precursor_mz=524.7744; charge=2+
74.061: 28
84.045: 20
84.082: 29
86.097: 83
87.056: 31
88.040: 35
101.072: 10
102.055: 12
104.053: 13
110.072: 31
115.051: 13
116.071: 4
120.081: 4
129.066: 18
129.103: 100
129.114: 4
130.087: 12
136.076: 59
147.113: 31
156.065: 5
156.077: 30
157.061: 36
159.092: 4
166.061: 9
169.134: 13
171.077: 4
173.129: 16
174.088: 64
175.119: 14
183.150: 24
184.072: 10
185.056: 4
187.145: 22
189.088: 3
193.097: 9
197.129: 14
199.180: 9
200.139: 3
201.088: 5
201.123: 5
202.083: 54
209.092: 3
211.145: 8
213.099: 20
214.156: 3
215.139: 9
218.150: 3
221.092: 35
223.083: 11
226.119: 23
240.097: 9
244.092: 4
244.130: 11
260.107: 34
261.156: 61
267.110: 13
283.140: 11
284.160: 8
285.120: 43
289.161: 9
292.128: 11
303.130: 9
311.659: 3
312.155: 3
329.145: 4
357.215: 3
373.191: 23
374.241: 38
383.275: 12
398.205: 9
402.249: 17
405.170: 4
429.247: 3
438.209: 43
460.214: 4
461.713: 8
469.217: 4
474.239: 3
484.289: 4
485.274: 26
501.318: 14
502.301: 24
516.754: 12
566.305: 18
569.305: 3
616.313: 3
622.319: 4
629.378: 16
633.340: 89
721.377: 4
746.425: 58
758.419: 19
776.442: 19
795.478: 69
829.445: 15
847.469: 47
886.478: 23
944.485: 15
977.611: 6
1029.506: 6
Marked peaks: 74.06 [imm. T]; 84.05 [imm. Q-NH3]; 84.08 [imm. K-NH3]; 86.10 [imm. L/I]; 87.06 [a1]; 101.07 [imm. Q]; 104.05 [imm. M]; 129.10 [y1-H2O]; 130.09 [y1-NH3]; 147.11 [y1]; 174.09 [a2]; 184.07 [b2-H2O]; 185.06 [b2-NH3]; 202.08 [b2]; 244.13 [y2-NH3]; 261.16 [y2]; 285.12 [b3-H2O]; 303.13 [b3]; 357.22 [y3-NH3]; 373.19 [IMQ internal]; 374.24 [y3]; 398.21 [b4-H2O]; 474.24 [TIMQ internal]; 484.29 [y4-H2O]; 485.27 [y4-NH3]; 502.30 [y4]; 616.31 [y5-NH3]; 633.34 [y5]; 746.43 [y6]; 847.47 [y7]
First choice: NSTIMQLNK
Est. probability: 0.99
Mods: none
Molecular formula: C43H77N13O15S
Bonds covered: 7 of 8
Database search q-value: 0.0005
Source protein: Pyruvate carboxylase (SMACR_05967, A0A8S8ZUM7)
Position in protein: 32-40
Specificity: one end was not made by the enzyme
Order not shown by the fragments: N1-S2

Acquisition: The sample material stems from Sordaria macrospora. Sample details: material: mycelium; medium: Sordaria Westergaard's medium with 50 nM biotin and 40 mg/L arginine; time: 4 days growth; treatment: biotin boost 10 µM, 30 min; extract: biotin affinity purification (Strep-Tactin). Proteins were proteolysed with trypsin. Measurements were performed with Q Exactive HF as the instrument. Peaks come from MaxQuant's processed lists, in which most multiply charged fragments are given as 1+.